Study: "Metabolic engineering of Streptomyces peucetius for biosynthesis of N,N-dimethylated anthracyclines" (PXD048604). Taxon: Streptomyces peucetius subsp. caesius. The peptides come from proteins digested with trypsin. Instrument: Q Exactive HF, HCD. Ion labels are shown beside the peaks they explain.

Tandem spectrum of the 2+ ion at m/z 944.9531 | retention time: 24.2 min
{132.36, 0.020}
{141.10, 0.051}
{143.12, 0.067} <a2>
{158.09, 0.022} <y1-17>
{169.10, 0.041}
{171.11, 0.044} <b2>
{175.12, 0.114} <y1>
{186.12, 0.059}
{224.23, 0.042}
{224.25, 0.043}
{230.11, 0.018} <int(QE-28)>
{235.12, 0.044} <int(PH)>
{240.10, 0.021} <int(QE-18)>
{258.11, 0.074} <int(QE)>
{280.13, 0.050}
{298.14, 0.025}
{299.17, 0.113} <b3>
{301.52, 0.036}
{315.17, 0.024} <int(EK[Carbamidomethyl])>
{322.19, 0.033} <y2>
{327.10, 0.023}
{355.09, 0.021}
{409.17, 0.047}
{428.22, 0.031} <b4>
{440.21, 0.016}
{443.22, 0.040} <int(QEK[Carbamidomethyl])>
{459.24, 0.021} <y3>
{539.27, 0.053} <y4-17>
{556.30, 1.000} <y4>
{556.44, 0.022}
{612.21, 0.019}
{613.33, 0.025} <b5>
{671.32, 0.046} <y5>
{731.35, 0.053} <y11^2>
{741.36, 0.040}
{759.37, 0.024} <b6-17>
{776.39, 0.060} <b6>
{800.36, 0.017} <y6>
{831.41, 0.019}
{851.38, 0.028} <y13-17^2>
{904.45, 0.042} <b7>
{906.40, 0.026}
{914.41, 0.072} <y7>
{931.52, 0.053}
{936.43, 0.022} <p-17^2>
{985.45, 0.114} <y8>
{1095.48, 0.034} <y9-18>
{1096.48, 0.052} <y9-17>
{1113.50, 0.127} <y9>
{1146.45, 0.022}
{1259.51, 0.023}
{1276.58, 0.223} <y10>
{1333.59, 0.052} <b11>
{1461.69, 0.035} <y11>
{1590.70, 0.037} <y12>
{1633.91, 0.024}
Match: AVQEK[Carbamidomethyl]YQANEDPHFR (strong)
Monoisotopic mass: 1887.8864 Da; Taxon: Streptomyces peucetius